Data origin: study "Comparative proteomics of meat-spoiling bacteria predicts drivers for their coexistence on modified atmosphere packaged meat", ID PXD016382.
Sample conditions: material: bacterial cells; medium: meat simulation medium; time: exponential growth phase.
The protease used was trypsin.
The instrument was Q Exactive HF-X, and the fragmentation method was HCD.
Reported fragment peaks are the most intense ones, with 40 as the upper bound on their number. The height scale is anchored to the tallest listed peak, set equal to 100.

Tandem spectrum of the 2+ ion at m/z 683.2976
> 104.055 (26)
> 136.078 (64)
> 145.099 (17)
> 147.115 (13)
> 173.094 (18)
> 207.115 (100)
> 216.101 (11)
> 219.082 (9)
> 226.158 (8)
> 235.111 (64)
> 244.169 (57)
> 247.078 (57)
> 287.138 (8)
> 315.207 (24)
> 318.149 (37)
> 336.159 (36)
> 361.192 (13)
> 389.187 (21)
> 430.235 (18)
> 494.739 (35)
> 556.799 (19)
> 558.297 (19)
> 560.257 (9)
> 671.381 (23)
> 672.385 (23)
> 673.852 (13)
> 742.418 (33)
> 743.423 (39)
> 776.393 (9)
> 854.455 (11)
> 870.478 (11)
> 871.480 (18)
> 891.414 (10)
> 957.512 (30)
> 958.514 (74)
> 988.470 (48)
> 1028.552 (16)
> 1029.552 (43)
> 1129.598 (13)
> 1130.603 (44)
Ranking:
* MDMPDSDENLAK [90%]
Formula: C54H88N14O23S2 | Cleavages seen: 5 of 11 | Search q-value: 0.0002 | Observed mass: 1364.581 Da | Order taken from the database: M1-D2, S6-A11
Fragment matches:
247.078,b2
988.470,y9
494.739,y9^2
104.055,imm(M)
147.115,y1
891.414,y8
776.393,y7
219.082,a2
560.257,y10^2